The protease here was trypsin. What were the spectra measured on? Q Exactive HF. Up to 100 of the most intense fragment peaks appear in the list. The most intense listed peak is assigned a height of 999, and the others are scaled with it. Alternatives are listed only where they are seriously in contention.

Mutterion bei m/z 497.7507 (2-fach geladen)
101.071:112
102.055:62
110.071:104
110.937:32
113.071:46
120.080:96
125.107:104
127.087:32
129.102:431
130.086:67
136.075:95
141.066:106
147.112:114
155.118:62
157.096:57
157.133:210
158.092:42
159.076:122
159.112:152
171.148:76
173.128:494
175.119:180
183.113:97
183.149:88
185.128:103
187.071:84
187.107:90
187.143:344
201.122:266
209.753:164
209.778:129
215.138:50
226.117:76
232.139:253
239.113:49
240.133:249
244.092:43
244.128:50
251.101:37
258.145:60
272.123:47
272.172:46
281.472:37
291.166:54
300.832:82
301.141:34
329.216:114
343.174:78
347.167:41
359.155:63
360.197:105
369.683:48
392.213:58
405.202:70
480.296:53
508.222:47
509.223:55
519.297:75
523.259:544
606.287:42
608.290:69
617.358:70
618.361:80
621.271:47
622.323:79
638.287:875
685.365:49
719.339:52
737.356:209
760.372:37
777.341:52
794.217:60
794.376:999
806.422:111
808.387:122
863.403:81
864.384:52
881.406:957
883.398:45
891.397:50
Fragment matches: [(175.119, "y1 +R"), (232.139, "y2 +G"), (360.197, "y3 +Q"), (523.259, "y4 +Y"), (638.287, "y5 +D"), (737.356, "y6 +V"), (794.376, "y7 +G"), (881.406, "y8 +S"), (201.122, "b2 +LS"), (258.145, "b3 +G"), (158.092, "y1-NH3"), (343.174, "y3-NH3"), (719.339, "y6-H2O"), (777.341, "y7-NH3"), (863.403, "y8-H2O"), (864.384, "y8-NH3"), (183.113, "b2-H2O"), (240.133, "b3-H2O"), (173.128, "a2"), (129.102, "internal GV-CO"), (157.096, "internal GV"), (226.117, "internal SGV-H2O"), (244.128, "internal SGV"), (272.123, "internal GVD"), (359.155, "internal SGVD"), (101.071, "immonium Q"), (136.075, "immonium Y")]
Proposed peptides:
#1 LSGVDYQGR 99%
Mods: none; Elemental formula: C42H67N13O15; Theoretical neutral mass: 993.4880 Da; Precursor mass error: -1.1 ppm; Intensity explained: 61%; Bond coverage: 8 of 8; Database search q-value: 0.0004; Neutral mass: 993.487 Da